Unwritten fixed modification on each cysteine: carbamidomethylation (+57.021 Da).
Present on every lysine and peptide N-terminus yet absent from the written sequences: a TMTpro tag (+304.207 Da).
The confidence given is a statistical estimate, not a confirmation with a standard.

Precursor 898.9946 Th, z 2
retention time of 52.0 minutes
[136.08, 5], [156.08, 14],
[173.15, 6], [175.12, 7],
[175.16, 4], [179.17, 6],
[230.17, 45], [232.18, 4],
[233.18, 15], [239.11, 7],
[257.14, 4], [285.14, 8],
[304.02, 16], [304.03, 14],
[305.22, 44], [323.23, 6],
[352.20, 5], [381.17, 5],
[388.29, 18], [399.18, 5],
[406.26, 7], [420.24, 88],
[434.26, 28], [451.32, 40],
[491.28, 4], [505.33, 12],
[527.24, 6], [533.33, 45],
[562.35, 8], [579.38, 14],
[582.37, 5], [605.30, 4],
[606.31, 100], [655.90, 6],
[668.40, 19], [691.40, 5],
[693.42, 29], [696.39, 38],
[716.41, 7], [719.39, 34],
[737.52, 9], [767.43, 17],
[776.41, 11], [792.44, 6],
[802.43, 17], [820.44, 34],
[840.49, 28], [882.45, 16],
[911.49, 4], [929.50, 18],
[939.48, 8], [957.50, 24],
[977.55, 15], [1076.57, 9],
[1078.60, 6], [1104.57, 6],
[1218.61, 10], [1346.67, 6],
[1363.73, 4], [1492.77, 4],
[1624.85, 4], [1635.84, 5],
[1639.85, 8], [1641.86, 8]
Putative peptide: EGDLTHFNQK
Match probability: 99%
PTMs: only the fixed ones
Chemical formula: C67[13C]14H127N17[15N]4O24
Calculated mass: 1795.9714 Da
Intensity explained: 53%
Bond coverage: 9 of 9
Protein: Xanthine dehydrogenase/oxidase (Xdh, P22985)
Location: 949-958
Taxon: Rattus norvegicus
Residues whose order the peaks leave open: none
Fragment annotation: 606.31 is b3, 305.22 is tag ion, 451.32 is y1, 820.44 is b5, 719.39 is b4, 693.42 is y3, 840.49 is y4, 434.26 is b1, 957.50 is b6, 929.50 is a6, 802.43 is b5-H2O, 977.55 is y5, 579.38 is y2, 1218.61 is b8, 1076.57 is a7, 285.14 is int. HF, 562.35 is y2-NH3, 939.48 is b6-H2O, 239.11 is int. TH, 406.26 is a1, 1078.60 is y6, 792.44 is a5, 1104.57 is b7, 527.24 is int. HFNQ, 1346.67 is b9, 691.40 is a4, 352.20 is int. LTH, 399.18 is int. HFN, 491.28 is b2, 257.14 is int. HF-CO, 1363.73 is y9

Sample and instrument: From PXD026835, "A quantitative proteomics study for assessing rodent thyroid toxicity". The sample was sourced from Rattus norvegicus. Sample conditions: strain: Wistar (RjHan:WI), male; material: liver; fraction: 1. Peptides were produced with trypsin as the protease. Run on Q Exactive HF, fragmented with HCD.